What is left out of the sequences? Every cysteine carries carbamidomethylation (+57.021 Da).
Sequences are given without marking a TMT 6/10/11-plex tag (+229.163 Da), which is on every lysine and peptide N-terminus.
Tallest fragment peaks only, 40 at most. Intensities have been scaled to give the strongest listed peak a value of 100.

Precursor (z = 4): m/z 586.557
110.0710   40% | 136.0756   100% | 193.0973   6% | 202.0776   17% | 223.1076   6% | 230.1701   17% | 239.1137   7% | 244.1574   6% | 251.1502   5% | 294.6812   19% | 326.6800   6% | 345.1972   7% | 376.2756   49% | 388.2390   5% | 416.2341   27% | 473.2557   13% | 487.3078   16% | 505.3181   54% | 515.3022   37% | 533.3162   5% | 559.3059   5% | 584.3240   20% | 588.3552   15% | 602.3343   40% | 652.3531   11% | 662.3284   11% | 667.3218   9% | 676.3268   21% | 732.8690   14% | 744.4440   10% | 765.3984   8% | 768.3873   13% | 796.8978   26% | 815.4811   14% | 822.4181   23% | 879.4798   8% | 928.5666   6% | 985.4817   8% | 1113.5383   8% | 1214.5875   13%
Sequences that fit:
#1 DAVSYGYQTHLAGVM[+15.9949]EK (0.99)
Elemental formula: C98[13C]8H165N23[15N]2O32S
Backbone bonds with an ion: 16 of 16
Annotation: 376.2756 [y1]; 505.3181 [y2]; 652.3531 [y3]; 326.6800 [y3^2+]; 879.4798 [y6]; 345.1972 [b1]; 416.2341 [b2]; 515.3022 [b3]; 602.3343 [b4]; 765.3984 [b5]; 822.4181 [b6]; 985.4817 [b7]; 1113.5383 [b8]; 1214.5875 [b9]; 676.3268 [b10^2+]; 732.8690 [b11^2+]; 768.3873 [b12^2+]; 796.8978 [b13^2+]; 244.1574 [y2-18^2+]; 588.3552 [y3-64]; 294.6812 [y3-64^2+]; 744.4440 [y5-64]; 815.4811 [y6-64]; 928.5666 [y7-64]; 584.3240 [b4-18]; 667.3218 [b10-18^2+]; 388.2390 [a2]; 487.3078 [a3]; 239.1137 [internal TH]; 251.1502 [internal HL]; 110.0710 [H immonium]; 136.0756 [Y immonium]; 230.1701 [tag ion]

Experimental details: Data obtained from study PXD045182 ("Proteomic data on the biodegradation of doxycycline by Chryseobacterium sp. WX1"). Sample from Chryseobacterium sp. P567. Peptides were produced with trypsin as the protease. Acquisition: HCD on Orbitrap Exploris 480.